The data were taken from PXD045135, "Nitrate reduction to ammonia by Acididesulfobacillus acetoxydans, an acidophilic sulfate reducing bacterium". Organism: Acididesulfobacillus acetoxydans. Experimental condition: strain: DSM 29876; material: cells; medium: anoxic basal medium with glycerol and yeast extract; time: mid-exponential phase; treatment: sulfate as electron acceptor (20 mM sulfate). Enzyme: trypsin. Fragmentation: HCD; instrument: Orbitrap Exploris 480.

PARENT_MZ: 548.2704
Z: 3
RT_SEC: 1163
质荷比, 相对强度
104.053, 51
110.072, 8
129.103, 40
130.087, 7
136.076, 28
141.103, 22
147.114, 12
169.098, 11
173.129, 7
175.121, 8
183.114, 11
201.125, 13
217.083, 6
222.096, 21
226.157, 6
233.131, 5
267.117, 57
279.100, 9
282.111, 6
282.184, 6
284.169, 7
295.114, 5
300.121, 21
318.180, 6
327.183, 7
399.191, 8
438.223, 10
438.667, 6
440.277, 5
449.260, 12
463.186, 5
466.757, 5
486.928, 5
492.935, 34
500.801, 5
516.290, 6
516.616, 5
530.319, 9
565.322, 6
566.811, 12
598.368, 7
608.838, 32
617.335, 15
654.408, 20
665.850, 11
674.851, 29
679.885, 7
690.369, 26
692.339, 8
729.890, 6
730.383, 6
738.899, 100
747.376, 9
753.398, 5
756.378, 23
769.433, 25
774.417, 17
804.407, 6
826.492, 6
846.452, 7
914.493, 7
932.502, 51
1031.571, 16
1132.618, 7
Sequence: MYDTTVYDTLRHK
Certainty: 99%
Modifications: none; Elemental formula: C72H111N19O23S; Error: +4.4 ppm; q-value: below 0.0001; Taxon: Acididesulfobacillus acetoxydans; Observed mass: 1641.789 Da; Order not fixed by the main ion series: T9-L10
Peak assignments:
104.05,Imm-M
110.07,Imm-H
129.10,y1-H2O
130.09,y1-NH3
136.08,Imm-Y
147.11,y1
173.13,internal TV-CO
183.11,internal TV-H2O
201.13,internal TV
217.08,internal DT
267.12,a2
279.10,internal YD
284.17,y2
295.11,b2
440.28,y3
466.76,y7++
516.29,y8++
566.81,y9++
617.34,y10++
654.41,y5
665.85,y11-H2O++
674.85,y11++
747.38,y12-H2O++
756.38,y12++
769.43,y6
914.49,y7-H2O
932.50,y7
1031.57,y8
1132.62,y9